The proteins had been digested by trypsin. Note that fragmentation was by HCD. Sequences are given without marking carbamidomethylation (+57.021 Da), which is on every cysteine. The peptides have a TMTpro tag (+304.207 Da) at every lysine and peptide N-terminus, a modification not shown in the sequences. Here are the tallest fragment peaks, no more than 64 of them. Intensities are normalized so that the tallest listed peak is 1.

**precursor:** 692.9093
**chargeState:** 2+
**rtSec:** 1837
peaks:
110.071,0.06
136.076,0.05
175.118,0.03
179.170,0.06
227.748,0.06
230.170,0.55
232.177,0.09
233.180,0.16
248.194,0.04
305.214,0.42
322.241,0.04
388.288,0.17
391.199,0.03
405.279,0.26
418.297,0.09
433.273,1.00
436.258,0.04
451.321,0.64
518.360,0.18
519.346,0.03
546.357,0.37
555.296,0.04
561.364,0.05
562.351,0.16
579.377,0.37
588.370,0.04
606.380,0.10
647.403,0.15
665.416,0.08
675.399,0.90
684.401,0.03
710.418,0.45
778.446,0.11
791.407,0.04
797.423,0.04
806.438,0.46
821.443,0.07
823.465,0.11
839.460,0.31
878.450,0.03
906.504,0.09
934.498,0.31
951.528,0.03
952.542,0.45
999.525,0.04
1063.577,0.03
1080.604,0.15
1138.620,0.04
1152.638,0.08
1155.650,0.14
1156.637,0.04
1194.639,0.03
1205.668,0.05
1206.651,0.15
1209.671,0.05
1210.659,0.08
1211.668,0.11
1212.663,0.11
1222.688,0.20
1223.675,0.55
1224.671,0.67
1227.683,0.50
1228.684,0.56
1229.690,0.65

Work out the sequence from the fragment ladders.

With a charge of 2+, the precursor at m/z 692.9093 amounts to 1383.804 Da as a neutral molecule.

Start at 19.018 (water plus a proton) and follow the y series from the C-terminus:
y1 451.321: +432.303 = K(+304.21)
y? 579.377: +128.056 = a gap (could be Q, or A + G, in either order)
y? 710.418: +131.041 = M
y? 839.460: +129.042 = E
Interval from the last y ion to the full peptide (MH+): 545.35 = a gap (could be L/I + Q, after taking off the terminal +304.21, in either order)

b ladder as read from the N-terminus, with a proton (1.007) as the base:
b1 418.297: +417.290 = L/I with the terminal +304.21
b2 546.357: +128.060 = Q
b3 675.399: +129.042 = E
b4 806.438: +131.039 = M
b? 934.498: +128.060 = a gap (could be Q, or A + G, in either order)
Delta (MH+ - H2O - last b): 432.30 = K(+304.21)

What the steps support is LQEM[128.060]K; they leave the rest open. Leu and Ile weigh the same, so both are written L.

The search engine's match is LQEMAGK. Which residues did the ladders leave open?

AG weighs 128.059, for the gap of 128.060.
Its calculated mass is 1383.804 Da, and the precursor gives 1383.804.

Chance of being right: 0.90
Explained peaks:
y1 451.32
y3 579.38
y4 710.42
y5 839.46
b1 418.30
b2 546.36
b3 675.40
b4 806.44
b6 934.50
y3-H2O 561.36
y3-NH3 562.35
y5-H2O 821.44
a2 518.36
a3 647.40
a4 778.45
a6 906.50
prec-NH3 2+ 684.40
whole tag 305.21